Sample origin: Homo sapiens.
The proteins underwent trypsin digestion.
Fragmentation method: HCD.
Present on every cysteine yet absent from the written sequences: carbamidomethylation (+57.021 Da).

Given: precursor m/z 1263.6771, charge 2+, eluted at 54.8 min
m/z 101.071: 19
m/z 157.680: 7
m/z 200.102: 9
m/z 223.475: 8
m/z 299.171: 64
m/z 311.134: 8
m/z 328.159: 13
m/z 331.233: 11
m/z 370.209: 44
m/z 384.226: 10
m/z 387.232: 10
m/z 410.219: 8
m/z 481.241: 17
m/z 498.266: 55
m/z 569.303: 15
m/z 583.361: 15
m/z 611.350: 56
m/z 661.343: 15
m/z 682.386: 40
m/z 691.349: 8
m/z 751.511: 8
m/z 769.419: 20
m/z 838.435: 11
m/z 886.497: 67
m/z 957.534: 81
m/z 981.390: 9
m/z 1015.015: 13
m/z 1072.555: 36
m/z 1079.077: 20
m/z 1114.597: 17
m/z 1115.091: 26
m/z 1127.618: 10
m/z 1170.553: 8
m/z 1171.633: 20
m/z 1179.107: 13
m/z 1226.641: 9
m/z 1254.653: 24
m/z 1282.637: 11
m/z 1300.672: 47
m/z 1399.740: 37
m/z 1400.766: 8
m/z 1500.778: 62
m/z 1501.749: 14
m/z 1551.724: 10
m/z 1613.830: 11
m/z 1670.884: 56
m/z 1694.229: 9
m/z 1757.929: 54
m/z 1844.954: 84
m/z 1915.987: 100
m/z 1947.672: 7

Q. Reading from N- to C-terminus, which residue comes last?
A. It is lysine (K).

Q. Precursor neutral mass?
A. The calculation (m/z − 1.00728) × 2 returns 2525.340 Da.

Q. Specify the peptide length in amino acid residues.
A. Length: 25 residues.

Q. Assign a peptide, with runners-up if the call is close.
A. GLQAQIASSGLTVEVDAPKSQDLAK
Confidence in the match: 0.99
Also possible: nothing close

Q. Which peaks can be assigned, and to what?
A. Imm-Q = 101.071 | QA internal = 200.102 | b3 = 299.171 | QAQ internal = 328.159 | y3 = 331.233 | b4 = 370.209 | AQIA internal = 384.226 | b5-NH3 = 481.241 | b5 = 498.266 | b6 = 611.350 | y6 = 661.343 | b7 = 682.386 | b8 = 769.419 | b9-H2O = 838.435 | y8 = 886.497 | y9 = 957.534 | y10 = 1072.555 | y21++ = 1079.077 | y22++ = 1114.597 | y22++ M+1 = 1115.091 | b12 = 1127.618 | y11 = 1171.633 | y24-NH3++ = 1226.641 | prec-H2O++ = 1254.653 | y12 = 1300.672 | y13 = 1399.740 | y14 = 1500.778 | y16 = 1670.884 | y17 = 1757.929 | y18 = 1844.954 | y19 = 1915.987